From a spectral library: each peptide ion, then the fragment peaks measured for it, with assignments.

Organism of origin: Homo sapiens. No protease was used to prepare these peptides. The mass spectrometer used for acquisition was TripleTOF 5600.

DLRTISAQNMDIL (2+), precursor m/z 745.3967
129.093; 0.11
136.072; 0.09
229.125; 0.14 = b2
247.077; 0.11 = MD internal
283.133; 0.11
337.217; 0.12
360.167; 0.09 = MDI internal
368.161; 0.09
385.204; 0.11 = b3
395.215; 0.09
423.186; 0.09
465.223; 0.12
471.204; 0.12
472.155; 0.16
486.271; 0.15 = b4
500.251; 0.09 = b9^2
571.355; 0.16 = a5
599.370; 0.20 = b5
623.313; 0.13 = b11^2
647.248; 0.18
668.389; 0.10 = b6-H2O
685.357; 0.10
686.381; 0.23 = b6
722.313; 0.10
754.341; 0.10
757.419; 0.24 = b7
791.386; 0.10
797.396; 0.15
857.479; 0.10 = a8
885.458; 0.25 = b8
886.380; 0.11
999.520; 0.18 = b9
1102.591; 0.15 = a10
1103.526; 0.11
1130.589; 0.42 = b10
1228.619; 0.16 = b11-NH3
1245.612; 1.00 = b11
1358.695; 0.12 = b12
1470.834; 0.15
2051.166; 0.09
Match confidence: 99%